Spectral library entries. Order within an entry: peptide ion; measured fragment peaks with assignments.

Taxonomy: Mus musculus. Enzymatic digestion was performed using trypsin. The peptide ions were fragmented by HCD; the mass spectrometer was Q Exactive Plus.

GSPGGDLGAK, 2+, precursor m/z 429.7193
  [746.380,6]
  [714.377,8] [y8]
  [685.386,5]
  [633.294,37]
  [617.324,41] [y7]
  [603.345,10]
  [588.339,4]
  [579.272,6]
  [578.271,5]
  [560.304,7] [y6]
  [531.253,12]
  [504.278,8]
  [459.292,5]
  [447.232,4]
  [421.744,7]
  [421.252,13]
  [389.252,9]
  [388.255,16] [y4]
  [359.028,8]
  [357.692,82] [y8++]
  [343.197,18]
  [327.129,11] [int PGGD]
  [289.162,4]
  [275.170,5] [y3]
  [240.134,7]
  [239.150,6]
  [227.175,6]
  [227.102,4]
  [218.150,5] [y2]
  [216.098,8]
  [212.103,4] [int PGG]
  [201.123,5] [y2-NH3]
  [199.180,29]
  [198.058,5]
  [187.144,5]
  [175.119,22]
  [175.071,4]
  [173.128,10]
  [159.077,6]
  [155.081,7] [int PG]
  [147.113,19] [y1]
  [147.076,8]
  [145.061,9] [b2]
  [143.118,4]
  [136.076,8]
  [130.086,12] [y1-NH3]
  [129.102,46] [y1-H2O]
  [129.066,6] [int GA]
  [127.087,5] [int PG-CO]
  [117.066,11] [a2]
  [112.087,4]
  [110.072,19]
  [104.053,9]
  [102.055,11]
  [101.071,8] [int GA-CO]
  [99.056,8]
  [86.097,89] [immonium L/I]
  [84.081,29] [immonium K-NH3]
  [84.045,15]
  [74.061,11]
  [72.081,21]
  [70.066,100] [immonium P]
  [69.045,5]
  [60.045,5] [immonium S]
Est. probability: 99%

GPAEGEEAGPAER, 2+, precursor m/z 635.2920
  [1115.483,17] [y11]
  [1113.478,8]
  [1095.453,9] [b12]
  [1067.461,16] [a12]
  [1044.458,25] [y10]
  [952.399,21]
  [926.388,17]
  [925.387,7]
  [915.415,55] [y9]
  [909.379,7]
  [907.377,7]
  [858.411,9] [y8]
  [824.408,14]
  [823.410,8]
  [779.328,13]
  [729.354,27] [y7]
  [718.386,97]
  [626.781,61] [precursor-NH3++]
  [626.286,55] [precursor-H2O++]
  [620.279,23]
  [618.272,7]
  [613.276,67]
  [611.273,7]
  [604.268,57]
  [600.313,25] [y6]
  [598.266,8] [y12-NH3++]
  [595.755,20]
  [595.260,19]
  [589.259,18]
  [583.259,16]
  [580.750,7]
  [574.251,7]
  [571.354,95]
  [567.244,8]
  [562.289,8]
  [552.200,100]
  [534.753,14]
  [529.266,21] [y5]
  [527.744,20]
  [480.217,27]
  [455.182,8]
  [445.682,16]
  [355.159,15] [b4]
  [348.666,14]
  [327.167,8] [a4]
  [303.174,8]
  [244.130,7]
  [226.118,29] [b3]
  [202.082,50]
  [187.145,29]
  [175.119,85] [y1]
  [173.128,15]
  [169.097,7]
  [158.092,8] [y1-NH3]
  [155.082,36] [b2]
  [147.112,17]
  [136.075,20]
  [129.102,64]
  [127.087,29] [a2]
  [112.087,20] [immonium R-NH3]
  [110.071,14]
  [102.055,8] [immonium E]
  [101.071,7]
  [97.729,24]
Est. probability: 99%

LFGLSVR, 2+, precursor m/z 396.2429
  [678.393,25] [y6]
  [617.362,2] [b6]
  [564.329,2]
  [531.323,80] [y5]
  [531.261,1]
  [514.301,2] [y5-NH3]
  [513.313,1] [y5-H2O]
  [474.301,5] [y4]
  [415.173,2]
  [387.718,4]
  [387.223,3]
  [378.714,4]
  [361.218,7] [y3]
  [357.250,2]
  [344.193,3] [y3-NH3]
  [318.180,2] [b3]
  [309.178,6]
  [274.187,1] [y2]
  [261.159,4] [b2]
  [260.197,2]
  [258.145,3] [int GLS]
  [257.160,2] [y2-NH3]
  [252.107,1]
  [233.164,40] [a2]
  [201.123,3] [int LS]
  [199.180,3]
  [187.107,3] [int SV]
  [175.119,15] [y1]
  [173.128,2] [int LS-CO]
  [159.113,2] [int SV-CO]
  [159.091,3]
  [159.076,3]
  [158.092,3] [y1-NH3]
  [147.112,4]
  [143.117,2]
  [136.075,6]
  [130.086,4]
  [129.102,7]
  [120.081,65] [immonium F]
  [113.060,2]
  [110.072,6]
  [99.044,2]
  [97.728,6]
  [97.065,4]
  [88.039,1]
  [86.097,100] [immonium L/I]
  [84.081,11]
  [84.045,2]
  [72.081,12] [immonium V]
  [70.066,19]
  [69.070,1]
  [60.045,2] [immonium S]
  [59.036,4]
  [59.033,1]
  [56.050,2]
Est. probability: 99%

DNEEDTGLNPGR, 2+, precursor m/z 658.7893
  [1118.511,6]
  [1087.500,14] [y10]
  [958.456,37] [y9]
  [940.442,7] [y9-H2O]
  [916.411,6]
  [901.478,10]
  [900.478,8]
  [892.363,6]
  [873.408,7]
  [829.414,54] [y8]
  [811.407,5] [y8-H2O]
  [756.427,4]
  [714.388,43] [y7]
  [643.315,5]
  [642.322,4]
  [641.369,10]
  [640.393,11]
  [628.364,15]
  [613.340,45] [y6]
  [556.321,13] [y5]
  [544.324,15]
  [513.244,23]
  [485.252,7]
  [475.234,5]
  [453.126,5]
  [444.285,9]
  [443.235,36] [y4]
  [443.145,6]
  [431.240,33]
  [426.210,8] [y4-NH3]
  [425.129,5]
  [400.128,17]
  [366.177,100]
  [359.120,16] [b3]
  [356.109,6]
  [348.165,13]
  [342.092,17] [b3-NH3]
  [341.109,4] [b3-H2O]
  [329.193,72] [y3]
  [312.165,12] [y3-NH3]
  [294.181,14]
  [285.134,14]
  [272.069,5]
  [260.197,4]
  [259.092,6] [int EE]
  [244.093,7] [int NE]
  [241.083,4] [int EE-H2O]
  [232.140,5] [y2]
  [230.077,38] [b2]
  [216.097,6] [int NE-CO]
  [213.050,14] [b2-NH3]
  [212.066,8] [b2-H2O]
  [202.081,7] [a2]
  [201.123,7]
  [195.040,6]
  [185.055,12]
  [175.119,22] [y1]
  [173.128,13]
  [171.149,5]
  [147.113,10]
  [138.065,4]
  [129.102,16]
  [110.071,29]
  [102.055,11] [immonium E]
Est. probability: 99%